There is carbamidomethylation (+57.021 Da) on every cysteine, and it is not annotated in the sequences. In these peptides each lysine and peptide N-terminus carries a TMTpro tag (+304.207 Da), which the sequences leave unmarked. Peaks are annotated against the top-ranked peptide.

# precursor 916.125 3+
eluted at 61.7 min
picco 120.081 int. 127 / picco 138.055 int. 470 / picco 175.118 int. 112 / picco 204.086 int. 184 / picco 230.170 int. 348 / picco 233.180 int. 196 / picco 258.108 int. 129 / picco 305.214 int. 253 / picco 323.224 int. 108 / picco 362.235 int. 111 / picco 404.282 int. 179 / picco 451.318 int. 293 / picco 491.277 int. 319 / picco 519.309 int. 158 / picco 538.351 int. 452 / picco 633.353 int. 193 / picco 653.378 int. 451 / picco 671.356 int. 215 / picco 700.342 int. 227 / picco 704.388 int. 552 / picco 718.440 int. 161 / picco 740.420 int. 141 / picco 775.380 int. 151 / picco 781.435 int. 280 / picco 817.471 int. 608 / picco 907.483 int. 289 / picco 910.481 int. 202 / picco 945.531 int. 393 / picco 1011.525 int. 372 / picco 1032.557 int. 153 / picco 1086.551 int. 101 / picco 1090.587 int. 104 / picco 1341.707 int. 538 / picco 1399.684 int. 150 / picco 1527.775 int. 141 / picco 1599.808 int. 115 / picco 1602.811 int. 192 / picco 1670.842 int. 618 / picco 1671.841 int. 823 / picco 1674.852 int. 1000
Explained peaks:
305.214: whole tag
404.282: b1
451.318: y1
519.309: b2
538.351: y2
633.353: b3
653.378: y3
704.388: b4
781.435: y4
817.471: b5
910.481: y5
945.531: b6
1011.525: y6
1032.557: b7
Candidate: VDNALQSGN[Deamidated]SQESVTEQDSK selected as M+1
ID confidence: moderate, 65%
Other possibilities: VDNALQSGNSQ[Deamidated]ESVTEQDSK selected as M+1 (very low, 25%)

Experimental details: The sample was prepared from Homo sapiens. Proteins were cut into peptides with trypsin. Instrument: Orbitrap Exploris 480 (fragmentation by HCD).